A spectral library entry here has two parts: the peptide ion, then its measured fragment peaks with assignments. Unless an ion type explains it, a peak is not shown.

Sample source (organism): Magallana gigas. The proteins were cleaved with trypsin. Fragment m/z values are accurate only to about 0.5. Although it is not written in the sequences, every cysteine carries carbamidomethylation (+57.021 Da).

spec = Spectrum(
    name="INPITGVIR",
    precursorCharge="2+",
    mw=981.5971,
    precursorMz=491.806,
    masses=np.array([211.17,228.19,378.39,438.34,444.37,482.94,539.39,545.29,546.44,579.37,755.50,756.50]),
    heights=np.array([49,240,632,24,60,178,23,67,21,39,1000,192]),
    ann=["b2-NH3","b2","y7²⁺","b4","y4","p-H2O²⁺","b5","y5","y5 isotope","b6-NH3","y7","y7 isotope"]
)
Reliability: 0.98

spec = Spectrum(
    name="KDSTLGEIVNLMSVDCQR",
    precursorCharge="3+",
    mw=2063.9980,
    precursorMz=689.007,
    masses=np.array([463.25,529.30,578.23,579.21,585.92,651.47,677.21,678.13,731.43,735.58,744.52,764.34,765.38,802.06,844.46,877.36,895.32,896.39,943.51,1008.49,1170.56]),
    heights=np.array([177,115,823,110,807,328,932,260,174,417,282,1000,349,313,141,130,486,169,149,165,104]),
    ann=["y3","b10²⁺","y4","y4 isotope","b11²⁺","b12²⁺","y5","y5 isotope","b7","b14-H2O²⁺","b14²⁺","y6","y6 isotope","b15²⁺","b8","y7-H2O","y7","y7 isotope","b9","y8","b11"]
)
Reliability: 0.99

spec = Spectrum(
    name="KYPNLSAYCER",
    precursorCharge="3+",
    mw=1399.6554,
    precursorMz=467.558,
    masses=np.array([175.15,308.71,349.83,352.39,378.91,387.89,393.31,503.33,549.47,555.23,598.38,616.41,627.33,628.27,698.37,699.35,703.45,774.47,785.37]),
    heights=np.array([126,88,373,694,933,239,362,166,102,262,89,310,1000,214,636,139,149,221,126]),
    ann=["y1","b5²⁺","y5²⁺","b6²⁺","b7-H2O²⁺","b7²⁺","y6²⁺","b4","b9²⁺","y9²⁺","b5-H2O","b5","y4","y4 isotope","y5","y5 isotope","b6","b7","y6"]
)
Reliability: 0.99

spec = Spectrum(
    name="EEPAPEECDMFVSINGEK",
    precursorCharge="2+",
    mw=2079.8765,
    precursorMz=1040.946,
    masses=np.array([647.35,648.38,746.47,747.48,828.05,893.43,894.56,902.98,912.09,1139.59,1140.59,1299.44,1300.51,1317.33,1416.64,1417.51,1428.55,1429.71,1434.52,1435.60,1654.78,1655.77]),
    heights=np.array([131,24,50,14,443,37,20,30,1000,22,13,49,28,38,24,17,31,16,32,19,123,77]),
    ann=["y6","y6 isotope","y7","y7 isotope","y14²⁺","y8","y8 isotope","y16-H2O²⁺","y16²⁺","y10","y10 isotope","y11","y11 isotope","b11-H2O","b12-H2O","b12-H2O isotope","y12","y12 isotope","b12","b12 isotope","y14","y14 isotope"]
)
Reliability: 0.99